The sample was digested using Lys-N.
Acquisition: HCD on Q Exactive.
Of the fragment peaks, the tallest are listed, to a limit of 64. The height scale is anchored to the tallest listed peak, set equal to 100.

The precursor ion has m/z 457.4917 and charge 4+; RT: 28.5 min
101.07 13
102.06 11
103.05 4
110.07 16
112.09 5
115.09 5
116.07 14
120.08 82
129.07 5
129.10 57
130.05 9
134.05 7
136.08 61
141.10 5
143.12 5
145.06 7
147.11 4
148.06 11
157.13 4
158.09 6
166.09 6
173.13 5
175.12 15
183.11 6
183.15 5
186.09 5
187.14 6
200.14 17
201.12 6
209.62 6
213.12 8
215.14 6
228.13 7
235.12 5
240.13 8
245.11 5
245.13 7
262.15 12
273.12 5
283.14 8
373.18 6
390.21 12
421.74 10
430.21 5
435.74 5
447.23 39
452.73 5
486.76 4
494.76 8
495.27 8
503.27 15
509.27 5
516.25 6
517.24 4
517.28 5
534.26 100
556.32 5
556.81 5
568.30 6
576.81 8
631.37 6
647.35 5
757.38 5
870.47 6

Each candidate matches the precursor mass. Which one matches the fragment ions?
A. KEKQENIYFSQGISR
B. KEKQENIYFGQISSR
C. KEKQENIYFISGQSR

Answer: C

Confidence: 99%
Peaks accounted for:
175.12	y_1
262.15	y_2
390.21	y_3
447.23	y_4
534.26	y_5
647.35	y_6
757.38	b_6
870.47	b_7
435.74	b_7^2+
158.09	y_1-NH3
245.13	y_2-NH3
373.18	y_3-NH3
430.21	y_4-NH3
516.25	y_5-H2O
517.24	y_5-NH3
240.13	b_2-H2O
145.06	int. SG
173.13	int. IS-CO
183.11	int. IS-H2O
186.09	int. GQ
200.14	int. NI-CO
201.12	int. IS
228.13	int. NI
273.12	int. SGQ
101.07	imm(Q)
102.06	imm(E)
112.09	imm(R-NH3)
120.08	imm(F)
136.08	imm(Y)